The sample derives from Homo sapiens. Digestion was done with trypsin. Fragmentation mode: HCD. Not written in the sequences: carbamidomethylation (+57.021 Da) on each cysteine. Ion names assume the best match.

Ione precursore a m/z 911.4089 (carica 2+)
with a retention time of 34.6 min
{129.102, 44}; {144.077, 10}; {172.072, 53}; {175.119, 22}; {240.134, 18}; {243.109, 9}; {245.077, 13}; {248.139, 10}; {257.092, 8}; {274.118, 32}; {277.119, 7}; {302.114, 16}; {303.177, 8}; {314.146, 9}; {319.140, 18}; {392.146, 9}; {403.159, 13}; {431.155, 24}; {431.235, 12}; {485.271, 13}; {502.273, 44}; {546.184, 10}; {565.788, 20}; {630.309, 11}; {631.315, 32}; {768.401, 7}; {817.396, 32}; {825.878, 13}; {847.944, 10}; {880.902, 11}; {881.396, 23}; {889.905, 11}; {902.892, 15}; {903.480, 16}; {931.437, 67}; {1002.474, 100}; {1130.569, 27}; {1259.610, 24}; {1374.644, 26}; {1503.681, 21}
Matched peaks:
y1 +R 175.119
y2 +Q 303.177
y3 +Q 431.235
y4 +A 502.273
y5 +E 631.315
y6 +W 817.396
y7 +N 931.437
y8 +A 1002.474
y9 +K 1130.569
y9++ 565.788
y10 +E 1259.610
y10++ 630.309
y11 +D 1374.644
y12 +E 1503.681
y13++ +F 825.878
b1 +(+43.01)-Q 172.072
b2 +F 319.140
b2-NH3 302.114
b3-NH3 431.155
b4-NH3 546.184
a1 144.077
parent-NH3++ 902.892
int. ED 245.077
int. FE 277.119
int. FED 392.146
Peptide call: (+43.01)-QFEDEKANWEAQQR
How sure: high, 99%
Formula: C77H112N24O28
Theoretical neutral mass: 1820.8078 Da
Precursor mass error: -2.5 ppm
Protein match: Septin-7 (SEPTIN7, Q16181)
Observed mass: 1820.803 Da